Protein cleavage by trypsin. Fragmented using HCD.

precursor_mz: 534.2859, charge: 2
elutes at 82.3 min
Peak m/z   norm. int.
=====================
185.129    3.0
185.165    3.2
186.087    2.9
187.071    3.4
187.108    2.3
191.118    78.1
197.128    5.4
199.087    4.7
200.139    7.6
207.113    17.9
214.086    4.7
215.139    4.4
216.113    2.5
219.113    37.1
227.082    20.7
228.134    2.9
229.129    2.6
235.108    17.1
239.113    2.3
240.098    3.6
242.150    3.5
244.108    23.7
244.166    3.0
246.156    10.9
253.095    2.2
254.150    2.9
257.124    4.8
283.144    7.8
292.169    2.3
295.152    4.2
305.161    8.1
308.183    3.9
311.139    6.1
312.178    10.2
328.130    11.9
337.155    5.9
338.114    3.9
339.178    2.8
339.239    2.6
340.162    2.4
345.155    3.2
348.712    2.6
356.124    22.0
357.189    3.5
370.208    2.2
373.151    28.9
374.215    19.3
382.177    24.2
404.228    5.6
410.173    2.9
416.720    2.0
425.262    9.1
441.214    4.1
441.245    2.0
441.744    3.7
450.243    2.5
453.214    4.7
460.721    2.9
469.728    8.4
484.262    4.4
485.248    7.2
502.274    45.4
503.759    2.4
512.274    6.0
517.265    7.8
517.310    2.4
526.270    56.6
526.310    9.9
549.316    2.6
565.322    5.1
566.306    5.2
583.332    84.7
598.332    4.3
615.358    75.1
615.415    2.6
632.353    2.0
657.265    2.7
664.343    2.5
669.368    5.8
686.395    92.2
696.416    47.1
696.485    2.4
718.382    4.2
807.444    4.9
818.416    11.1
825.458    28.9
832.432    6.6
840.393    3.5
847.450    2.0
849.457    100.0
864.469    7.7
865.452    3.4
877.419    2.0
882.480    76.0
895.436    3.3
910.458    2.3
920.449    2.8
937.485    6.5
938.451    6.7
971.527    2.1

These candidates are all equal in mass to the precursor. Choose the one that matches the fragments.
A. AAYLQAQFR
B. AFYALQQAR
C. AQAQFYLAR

The answer is AFYALQQAR, option B.

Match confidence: 99%
Fragment ions: 185.129: internal-AL; 191.118: a2; 207.113: internal-YA-CO; 219.113: b2; 229.129: y2-NH3; 235.108: internal-YA; 242.150: internal-LQ; 246.156: y2; 257.124: internal-QQ; 283.144: internal-FY-CO; 308.183: y5^2+; 311.139: internal-FY; 357.189: y3-NH3; 370.208: internal-LQQ; 374.215: y3; 382.177: b3; 416.720: y7-NH3^2+; 441.245: internal-ALQQ; 453.214: b4; 484.262: y4-H2O; 485.248: y4-NH3; 502.274: y4; 598.332: y5-NH3; 615.358: y5; 669.368: y6-NH3; 686.395: y6; 832.432: y7-NH3; 849.457: y7